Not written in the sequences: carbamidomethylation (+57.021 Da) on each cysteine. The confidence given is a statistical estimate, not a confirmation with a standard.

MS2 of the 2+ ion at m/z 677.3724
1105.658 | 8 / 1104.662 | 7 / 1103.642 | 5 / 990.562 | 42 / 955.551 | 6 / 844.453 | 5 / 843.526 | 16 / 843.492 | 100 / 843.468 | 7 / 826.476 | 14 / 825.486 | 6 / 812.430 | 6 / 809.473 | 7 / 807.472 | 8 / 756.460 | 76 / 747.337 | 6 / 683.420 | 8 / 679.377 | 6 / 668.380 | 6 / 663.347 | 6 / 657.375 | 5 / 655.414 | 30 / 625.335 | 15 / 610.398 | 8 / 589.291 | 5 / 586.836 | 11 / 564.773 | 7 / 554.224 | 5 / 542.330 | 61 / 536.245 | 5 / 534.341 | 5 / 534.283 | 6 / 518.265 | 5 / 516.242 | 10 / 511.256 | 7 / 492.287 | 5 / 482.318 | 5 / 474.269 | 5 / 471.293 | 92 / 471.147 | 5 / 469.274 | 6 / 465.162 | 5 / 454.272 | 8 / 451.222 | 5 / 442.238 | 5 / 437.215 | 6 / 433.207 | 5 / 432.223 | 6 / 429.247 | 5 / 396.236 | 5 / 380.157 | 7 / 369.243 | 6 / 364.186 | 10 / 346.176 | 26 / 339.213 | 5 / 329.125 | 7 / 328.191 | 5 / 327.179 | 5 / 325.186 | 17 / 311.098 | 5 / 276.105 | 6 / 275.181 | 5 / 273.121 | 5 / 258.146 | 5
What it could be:
* YSLFSTLAPNLK | very strong, 99%
Calculated mass: 1352.7340 Da | Error: -2.8 ppm | Share of listed intensity explained: 62% | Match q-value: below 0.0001 | Species: Schizosaccharomyces pombe
Marked peaks:
mz,ion
325.19,internal PNL
346.18,b3-H2O
364.19,b3
454.27,y4-NH3
471.29,y4
511.26,b4
542.33,y5
586.84,y11-H2O^2+
655.41,y6
756.46,y7
825.49,y8-H2O
826.48,y8-NH3
843.49,y8
990.56,y9
1103.64,y10

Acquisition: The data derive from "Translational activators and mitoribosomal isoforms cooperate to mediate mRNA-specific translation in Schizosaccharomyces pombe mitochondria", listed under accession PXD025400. This sample is of Schizosaccharomyces pombe 927 origin. Anti-cMyc immunoprecipitation from mitochondria (Mg2+), short SDS-PAGE migration, Coomassie staining, in-gel trypsin digestion; nanoElute C18 Aurora column 100 min gradient, timsTOF Pro PASEF DDA, m/z 100-1700. Sample conditions: material: mitochondria; extract: anti-cMyc immunoprecipitate. The proteins underwent trypsin digestion. Acquired on timsTOF Pro.